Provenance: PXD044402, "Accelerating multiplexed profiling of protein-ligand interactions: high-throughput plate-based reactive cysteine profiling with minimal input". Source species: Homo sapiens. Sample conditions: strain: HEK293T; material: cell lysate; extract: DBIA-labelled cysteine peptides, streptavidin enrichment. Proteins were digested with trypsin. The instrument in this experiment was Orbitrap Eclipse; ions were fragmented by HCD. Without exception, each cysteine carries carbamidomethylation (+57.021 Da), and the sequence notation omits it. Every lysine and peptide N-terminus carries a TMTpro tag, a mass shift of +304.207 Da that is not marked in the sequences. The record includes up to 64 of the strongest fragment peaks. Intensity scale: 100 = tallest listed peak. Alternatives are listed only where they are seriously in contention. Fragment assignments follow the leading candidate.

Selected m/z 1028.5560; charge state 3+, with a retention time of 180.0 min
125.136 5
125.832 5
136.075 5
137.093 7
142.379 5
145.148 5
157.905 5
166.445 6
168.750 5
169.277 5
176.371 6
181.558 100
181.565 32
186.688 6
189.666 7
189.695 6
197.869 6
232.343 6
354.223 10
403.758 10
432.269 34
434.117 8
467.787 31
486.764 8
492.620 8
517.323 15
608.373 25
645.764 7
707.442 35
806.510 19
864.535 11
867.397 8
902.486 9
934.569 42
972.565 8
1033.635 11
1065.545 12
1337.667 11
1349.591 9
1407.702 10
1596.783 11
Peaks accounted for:
- y8, 902.486
- y9 +Y, 1065.545
- y13, 1407.702
- b3 +GVF, 608.373
- b4 +V, 707.442
- b5 +V, 806.510
- b7 +GA, 934.569
- b8 +V, 1033.635
- imm(Y), 136.075
Peptide: GVFVVGAVEQVVTSAAEAYQVLSGGWR (0.90)
Mods: only the fixed ones; Elemental formula: C134[13C]7H220N34[15N]2O41; Mass error: +1.6 ppm; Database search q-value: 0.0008; From protein: Kinesin-like protein KIF15 (KIF15, Q9NS87); Protein positions: 194-220; Species: Homo sapiens; Order not shown by the fragments: G1-F3, G6-A7, E9-S14, A15-A18, Q20-R27